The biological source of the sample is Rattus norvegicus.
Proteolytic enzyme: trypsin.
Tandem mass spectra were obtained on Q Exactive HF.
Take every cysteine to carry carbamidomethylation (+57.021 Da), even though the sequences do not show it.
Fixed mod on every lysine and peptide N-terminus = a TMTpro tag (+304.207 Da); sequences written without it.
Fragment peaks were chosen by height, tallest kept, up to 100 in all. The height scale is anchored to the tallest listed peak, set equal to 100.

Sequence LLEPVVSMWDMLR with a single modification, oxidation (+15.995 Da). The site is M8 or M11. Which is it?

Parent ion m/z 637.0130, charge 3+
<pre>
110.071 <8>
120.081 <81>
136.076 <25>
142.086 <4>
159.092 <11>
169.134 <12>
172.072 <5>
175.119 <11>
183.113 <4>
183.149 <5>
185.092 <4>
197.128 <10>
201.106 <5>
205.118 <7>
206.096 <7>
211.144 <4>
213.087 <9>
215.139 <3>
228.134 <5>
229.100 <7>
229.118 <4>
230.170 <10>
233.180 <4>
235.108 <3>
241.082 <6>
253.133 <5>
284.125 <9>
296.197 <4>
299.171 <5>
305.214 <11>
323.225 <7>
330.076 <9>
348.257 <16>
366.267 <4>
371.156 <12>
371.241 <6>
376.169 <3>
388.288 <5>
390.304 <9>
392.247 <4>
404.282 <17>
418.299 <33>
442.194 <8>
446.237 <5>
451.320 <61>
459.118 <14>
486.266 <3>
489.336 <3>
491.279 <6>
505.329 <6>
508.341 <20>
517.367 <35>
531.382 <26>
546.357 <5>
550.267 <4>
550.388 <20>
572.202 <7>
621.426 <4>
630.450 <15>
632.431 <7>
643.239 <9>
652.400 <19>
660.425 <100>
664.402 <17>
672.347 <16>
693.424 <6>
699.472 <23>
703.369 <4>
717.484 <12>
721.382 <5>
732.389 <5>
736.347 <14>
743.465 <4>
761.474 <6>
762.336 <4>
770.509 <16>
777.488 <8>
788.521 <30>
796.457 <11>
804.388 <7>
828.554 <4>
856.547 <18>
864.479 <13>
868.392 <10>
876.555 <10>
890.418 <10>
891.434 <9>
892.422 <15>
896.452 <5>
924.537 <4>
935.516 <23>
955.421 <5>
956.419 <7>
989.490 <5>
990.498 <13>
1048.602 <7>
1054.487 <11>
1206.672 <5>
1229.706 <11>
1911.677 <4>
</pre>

y4 at 550.267 and y5 at 736.347 can be matched with the modification on M11, but not with it on M8. It sits on M11: LLEPVVSMWDM[Oxidation]LR.

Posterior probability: 99%
Marked peaks:
* 159.092 = imm. W
* 175.119 = y1
* 305.214 = whole tag
* 371.241 = y3-64
* 390.304 = a1
* 418.299 = b1
* 486.266 = y4-64
* 531.382 = b2
* 550.267 = y4
* 632.431 = a3
* 660.425 = b3
* 672.347 = y5-64
* 736.347 = y5
* 828.554 = a5
* 856.547 = b5
* 890.418 = y7-64
* 989.490 = y8-64